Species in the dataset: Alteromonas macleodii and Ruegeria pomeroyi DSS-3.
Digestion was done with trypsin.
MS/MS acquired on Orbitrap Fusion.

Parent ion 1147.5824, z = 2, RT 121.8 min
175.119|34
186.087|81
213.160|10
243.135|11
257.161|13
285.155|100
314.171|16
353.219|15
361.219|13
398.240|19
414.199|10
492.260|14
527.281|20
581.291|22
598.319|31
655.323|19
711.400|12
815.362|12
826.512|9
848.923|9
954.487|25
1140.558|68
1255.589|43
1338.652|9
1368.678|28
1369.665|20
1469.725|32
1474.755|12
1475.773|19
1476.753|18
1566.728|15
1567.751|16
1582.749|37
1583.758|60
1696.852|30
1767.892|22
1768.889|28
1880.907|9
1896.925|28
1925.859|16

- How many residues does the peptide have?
  Its length is 20 residues.

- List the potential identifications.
  ANVIEALNTIDWGNKYMSVR (confidence 0.99)

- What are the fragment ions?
  b3	285.155
b2	186.087
y9	1140.558
y13	1583.758
y10	1255.589
y1	175.119
y12	1469.725
b6	598.319
y14	1696.852
y16	1896.925
y11	1368.678
y15 13C	1768.889
y8	954.487
y15	1767.892
b6-NH3	581.291
b5	527.281
b4	398.240
y5	655.323
internal IEA	314.171
y13-NH3	1566.728
y4	492.260
y3	361.219
a3	257.161
b7	711.400
internal IE	243.135
internal VI	213.160
y14^2	848.923

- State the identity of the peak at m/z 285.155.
  m/z 285.155 is identified as b3, representing the first 3 residues (ANV), charge 1+.